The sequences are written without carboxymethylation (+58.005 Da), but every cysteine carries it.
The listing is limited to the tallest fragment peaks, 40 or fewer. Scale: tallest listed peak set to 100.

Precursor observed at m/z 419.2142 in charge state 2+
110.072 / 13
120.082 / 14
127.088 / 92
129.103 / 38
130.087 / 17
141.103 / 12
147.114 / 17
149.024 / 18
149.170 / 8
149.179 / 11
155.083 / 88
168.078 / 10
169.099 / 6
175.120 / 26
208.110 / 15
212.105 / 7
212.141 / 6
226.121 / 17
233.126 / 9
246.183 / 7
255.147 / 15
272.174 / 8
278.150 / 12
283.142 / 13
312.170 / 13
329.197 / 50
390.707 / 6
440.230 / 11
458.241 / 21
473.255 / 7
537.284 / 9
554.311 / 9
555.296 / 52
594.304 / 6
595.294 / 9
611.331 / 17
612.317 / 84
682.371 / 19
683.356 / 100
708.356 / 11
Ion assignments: 175.120 [y1 +R], 272.174 [y2 +P], 329.197 [y3 +G], 458.241 [y4 +E], 555.296 [y5 +P], 278.150 [y5^2+], 612.317 [y6 +G], 683.356 [y7 +A], 390.707 [y8^2+ +P], 155.083 [b2 +GP], 226.121 [b3 +A], 283.142 [b4 +G], 255.147 [y2-NH3], 312.170 [y3-NH3], 440.230 [y4-H2O], 537.284 [y5-H2O], 594.304 [y6-H2O], 595.294 [y6-NH3], 208.110 [b3-H2O], 127.088 [a2], 141.103 [int. PA-CO], 169.099 [int. PA]
Candidates, best first:
1. GPAGPEGPR - 65%
2. GPAGEPGPR - 10%

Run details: organism=Sus scrofa. Protein cleavage by trypsin. The instrument used was Orbitrap Fusion.